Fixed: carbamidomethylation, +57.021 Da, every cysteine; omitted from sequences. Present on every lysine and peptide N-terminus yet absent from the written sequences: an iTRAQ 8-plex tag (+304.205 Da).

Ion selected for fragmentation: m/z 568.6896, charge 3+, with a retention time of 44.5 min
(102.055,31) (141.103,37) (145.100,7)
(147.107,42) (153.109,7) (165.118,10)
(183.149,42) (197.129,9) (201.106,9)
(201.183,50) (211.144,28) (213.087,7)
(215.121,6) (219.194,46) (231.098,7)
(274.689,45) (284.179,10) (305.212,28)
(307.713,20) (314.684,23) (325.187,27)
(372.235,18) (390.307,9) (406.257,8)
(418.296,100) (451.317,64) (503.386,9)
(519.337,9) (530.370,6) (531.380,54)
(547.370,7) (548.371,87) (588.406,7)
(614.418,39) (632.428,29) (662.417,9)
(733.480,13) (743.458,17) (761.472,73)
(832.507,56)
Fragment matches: 451.317 (y1 +K); 548.371 (y2 +P); 274.689 (y2^2); 662.417 (y3 +N); 418.296 (b1 +L); 531.380 (b2 +L); 632.428 (b3 +T); 761.472 (b4 +E); 832.507 (b5 +A); 614.418 (b3-H2O); 743.458 (b4-H2O); 503.386 (a2); 733.480 (a4); 183.149 (internal-PL-CO); 211.144 (internal-PL); 213.087 (internal-TE-H2O); 231.098 (internal-TE); 325.187 (internal-PLN); 102.055 (imm E); 305.212 (tag ion)
Leading candidate: LLTEAPLNPK
Estimated probability: 0.99
Alternatives: nothing close
Mass error: +1.6 ppm | Share of listed intensity explained: 69% | Bonds covered: 8 of 9 | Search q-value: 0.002 | Peptide ends: one end was not made by the enzyme | Order not fixed by the main ion series: P6-L7

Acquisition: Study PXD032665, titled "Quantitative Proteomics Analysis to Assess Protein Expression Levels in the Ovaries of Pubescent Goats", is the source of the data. The sample analysed here came from Capra hircus. Sample details: strain: Anhui white goat; material: ovary; itraq mix: prepubertal and pubertal ovaries. Proteins were cut into peptides with trypsin. Acquired on Q Exactive HF.